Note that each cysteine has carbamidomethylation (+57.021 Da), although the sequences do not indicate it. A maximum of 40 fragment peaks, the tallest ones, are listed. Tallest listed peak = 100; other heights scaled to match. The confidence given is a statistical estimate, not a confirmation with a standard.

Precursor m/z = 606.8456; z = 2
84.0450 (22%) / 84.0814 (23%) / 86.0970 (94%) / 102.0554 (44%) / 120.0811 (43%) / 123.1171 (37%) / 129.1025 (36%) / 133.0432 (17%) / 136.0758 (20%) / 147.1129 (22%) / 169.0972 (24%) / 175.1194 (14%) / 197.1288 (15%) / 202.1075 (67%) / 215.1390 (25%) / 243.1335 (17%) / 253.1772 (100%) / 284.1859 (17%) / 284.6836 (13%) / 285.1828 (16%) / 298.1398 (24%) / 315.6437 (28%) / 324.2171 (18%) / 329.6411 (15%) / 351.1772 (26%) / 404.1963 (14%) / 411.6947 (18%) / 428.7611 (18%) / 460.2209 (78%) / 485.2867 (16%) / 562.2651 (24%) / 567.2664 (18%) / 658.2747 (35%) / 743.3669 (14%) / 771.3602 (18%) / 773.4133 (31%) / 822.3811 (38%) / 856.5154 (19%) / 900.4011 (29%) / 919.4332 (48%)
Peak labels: 84.0450: imm. E-H2O; 84.0814: imm. K-NH3; 86.0970: imm. L/I; 102.0554: a1; 129.1025: y1-H2O; 147.1129: y1; 215.1390: a2; 243.1335: b2; 428.7611: y8(2+); 856.5154: y8
Rank 1: ELNPEAVSLIK
ID confidence: good
Alternative assignments: nothing close
Elemental formula: C54H93N13O18
Theoretical neutral mass: 1211.6762 Da
Precursor error: +0.4 ppm
Protein: enoyl-CoA hydratase (Esi_0194_0050, D7FPP1)
Protein positions: 623-633
Measured neutral mass: 1211.677 Da

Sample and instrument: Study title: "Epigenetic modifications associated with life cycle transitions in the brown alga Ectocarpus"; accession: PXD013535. The sample is from Ectocarpus siliculosus. Conditions of this sample: strain: Ec32; material: histones from isolated nuclei; extract: acid-extracted histones, SDS-PAGE gel band, protease digest. The protease here was trypsin. The instrument was Q Exactive HF-X, and the fragmentation method was HCD.